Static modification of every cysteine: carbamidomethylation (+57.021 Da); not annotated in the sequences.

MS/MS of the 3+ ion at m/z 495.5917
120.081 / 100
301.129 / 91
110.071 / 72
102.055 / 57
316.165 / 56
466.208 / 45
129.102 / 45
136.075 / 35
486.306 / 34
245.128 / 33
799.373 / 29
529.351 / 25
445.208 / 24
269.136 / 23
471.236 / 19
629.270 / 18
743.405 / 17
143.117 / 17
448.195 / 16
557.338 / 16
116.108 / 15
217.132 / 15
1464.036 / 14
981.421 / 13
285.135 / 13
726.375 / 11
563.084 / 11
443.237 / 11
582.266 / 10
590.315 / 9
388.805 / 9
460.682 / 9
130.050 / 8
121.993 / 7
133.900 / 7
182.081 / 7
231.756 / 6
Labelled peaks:
y1 +Y	182.081
y3 +HF	466.208
y4 +Y	629.270
y6 +GL	799.373
b4	486.306
b5 +A	557.338
b7 +EG	743.405
y3-H2O	448.195
b7-NH3	726.375
a5	529.351
PF-CO internal	217.132
PF internal	245.128
HF internal	285.135
YH internal	301.129
PFA internal	316.165
PFAE internal	445.208
GLYH internal	471.236
E immonium	102.055
H immonium	110.071
F immonium	120.081
Y immonium	136.075
Likeliest peptide: KLPFAEGLYHFY
Conf.: near certain, 99%
Mods: none
Calculated mass: 1483.7500 Da
Explained intensity: 77%
Cleavages seen: 7 of 11
Observed mass: 1483.753 Da

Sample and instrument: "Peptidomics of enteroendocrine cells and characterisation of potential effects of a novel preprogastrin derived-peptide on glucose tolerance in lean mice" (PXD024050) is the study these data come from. The sample originates from Mus musculus. The workflow contained no protease digestion step. Recorded on Q Exactive.